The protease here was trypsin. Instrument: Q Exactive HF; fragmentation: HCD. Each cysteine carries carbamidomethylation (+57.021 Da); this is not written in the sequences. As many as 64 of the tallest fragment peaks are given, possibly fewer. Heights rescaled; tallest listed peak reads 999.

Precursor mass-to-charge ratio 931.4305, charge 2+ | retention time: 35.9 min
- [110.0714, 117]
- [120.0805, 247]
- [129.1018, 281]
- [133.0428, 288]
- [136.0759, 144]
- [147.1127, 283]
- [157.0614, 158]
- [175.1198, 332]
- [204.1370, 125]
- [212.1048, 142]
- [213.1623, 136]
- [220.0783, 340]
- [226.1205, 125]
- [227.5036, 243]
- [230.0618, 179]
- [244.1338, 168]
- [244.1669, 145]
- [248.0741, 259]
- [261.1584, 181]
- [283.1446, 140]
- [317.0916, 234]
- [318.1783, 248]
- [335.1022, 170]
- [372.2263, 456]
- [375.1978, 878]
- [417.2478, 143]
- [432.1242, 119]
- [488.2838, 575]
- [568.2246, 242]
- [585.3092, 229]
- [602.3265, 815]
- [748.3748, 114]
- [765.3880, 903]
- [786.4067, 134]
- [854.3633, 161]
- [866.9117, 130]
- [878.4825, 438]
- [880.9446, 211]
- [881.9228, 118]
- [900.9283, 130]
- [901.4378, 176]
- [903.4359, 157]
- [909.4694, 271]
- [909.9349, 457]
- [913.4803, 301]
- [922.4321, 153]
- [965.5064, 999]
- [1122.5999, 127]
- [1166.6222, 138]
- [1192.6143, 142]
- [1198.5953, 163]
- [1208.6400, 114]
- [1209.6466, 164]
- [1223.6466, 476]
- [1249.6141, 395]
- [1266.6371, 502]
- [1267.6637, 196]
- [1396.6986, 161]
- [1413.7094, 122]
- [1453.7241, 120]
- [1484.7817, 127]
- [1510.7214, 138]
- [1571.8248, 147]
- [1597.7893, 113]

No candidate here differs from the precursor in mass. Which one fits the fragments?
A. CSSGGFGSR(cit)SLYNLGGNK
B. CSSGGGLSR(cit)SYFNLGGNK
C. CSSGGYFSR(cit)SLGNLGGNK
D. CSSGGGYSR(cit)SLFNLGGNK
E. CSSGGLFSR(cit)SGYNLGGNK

A, which is CSSGGFGSR(cit)SLYNLGGNK.

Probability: 90%
Matched peaks:
965.5064	y9
765.3880	y7
375.1978	y4
602.3265	y6
488.2838	y5
1266.6371	y12
878.4825	y8
1249.6141	y12-NH3
220.0783	a2
133.0428	a1
147.1127	y1
129.1018	y1-H2O
248.0741	b2
318.1783	y3
120.0805	immonium F
317.0916	b3-H2O
585.3092	y6-NH3
261.1584	y2
230.0618	b2-H2O
335.1022	b3
244.1338	y2-NH3
1396.6986	y13-NH3
922.4321	precursor-H2O^2+
136.0759	immonium Y
1192.6143	y11-NH3
1510.7214	y15-NH3
1122.5999	y10
1413.7094	y13
1453.7241	y14-NH3
748.3748	y7-NH3
1597.7893	y16-NH3